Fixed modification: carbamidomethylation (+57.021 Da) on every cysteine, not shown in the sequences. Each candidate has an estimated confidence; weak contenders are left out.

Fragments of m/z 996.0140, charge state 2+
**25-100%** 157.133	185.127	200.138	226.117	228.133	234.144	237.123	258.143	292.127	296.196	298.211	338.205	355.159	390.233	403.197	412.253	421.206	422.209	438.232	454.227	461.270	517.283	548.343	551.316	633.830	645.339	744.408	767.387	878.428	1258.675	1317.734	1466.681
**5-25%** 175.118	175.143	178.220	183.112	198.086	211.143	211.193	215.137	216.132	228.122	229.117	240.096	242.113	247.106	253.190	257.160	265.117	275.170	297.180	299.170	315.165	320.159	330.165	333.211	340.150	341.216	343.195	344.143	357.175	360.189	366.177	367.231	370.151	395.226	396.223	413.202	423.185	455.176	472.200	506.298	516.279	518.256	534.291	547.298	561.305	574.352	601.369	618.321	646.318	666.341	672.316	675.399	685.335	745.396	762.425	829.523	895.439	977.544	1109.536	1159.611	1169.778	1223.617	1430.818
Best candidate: AIINIEDLDVQTDIYQK
Chance of being right: 99%
PTMs: none | Elemental formula: C88H143N21O31 | Calculated monoisotopic mass: 1990.0259 Da | Share of listed intensity explained: 26% | Cleavages seen: 11 of 16 | Protein: ParB-like partition protein (Fjoh_0203, A5FNH8) | Residues: 199-215 | Species: Flavobacterium johnsoniae | Neutral mass: 1990.013 Da
Identified fragments:
  157.133 a2
  185.127 b2
  438.232 y3
  412.253 b4
  298.211 b3
  1466.681 y12
  767.387 y6
  421.206 y3-NH3
  551.316 y4
  258.143 y2-NH3
  878.428 y7-NH3
  666.341 y5
  341.216 int. IIN
  1109.536 y9
  257.160 y2-H2O
  895.439 y7
  330.165 int. TDI
  472.200 int. NIED
  344.143 int. DLD
  275.170 y2
  395.226 b4-NH3
  534.291 y4-NH3
  357.175 int. NIE

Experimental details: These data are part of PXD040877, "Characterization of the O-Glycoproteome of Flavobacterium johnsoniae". Taxon: Flavobacterium johnsoniae UW101. Experimental condition: strain: UW101; material: soluble fraction; extract: SDS-PAGE gel bands, trypsin digest. enzyme=trypsin. Instrument: Orbitrap Fusion Lumos.